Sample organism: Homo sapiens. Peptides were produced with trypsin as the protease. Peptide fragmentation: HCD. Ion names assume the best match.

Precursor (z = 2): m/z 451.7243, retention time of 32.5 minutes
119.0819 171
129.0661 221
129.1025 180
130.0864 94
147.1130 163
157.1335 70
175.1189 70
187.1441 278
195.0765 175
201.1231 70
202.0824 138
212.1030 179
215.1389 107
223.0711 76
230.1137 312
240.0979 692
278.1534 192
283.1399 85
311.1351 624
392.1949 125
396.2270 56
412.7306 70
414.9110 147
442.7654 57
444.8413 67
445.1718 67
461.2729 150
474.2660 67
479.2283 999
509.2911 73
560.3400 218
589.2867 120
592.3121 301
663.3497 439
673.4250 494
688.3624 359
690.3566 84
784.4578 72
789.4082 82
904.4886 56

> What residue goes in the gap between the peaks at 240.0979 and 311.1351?
The gap comes to 71.0372. The residue that fits is alanine (A), residue mass 71.0371.

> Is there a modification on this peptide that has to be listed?
Yes, it bears cyclisation to pyroglutamate on the N-terminus.

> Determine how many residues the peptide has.
8 residues in total.

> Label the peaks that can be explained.
147.1130: y1
278.1534: y2
392.1949: y3
479.2283: y4
592.3121: y5
663.3497: y6
240.0979: b2
311.1351: b3
129.1025: y1-H2O
130.0864: y1-NH3
223.0711: b2-NH3
212.1030: a2
283.1399: a3
201.1231: internal LS
202.0824: internal SN

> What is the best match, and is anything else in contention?
  [Gln->pyro-Glu]-QQALSNMK, 0.99

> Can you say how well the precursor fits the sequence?
Theoretical m/z = 451.7237, thus error = +1.4 ppm.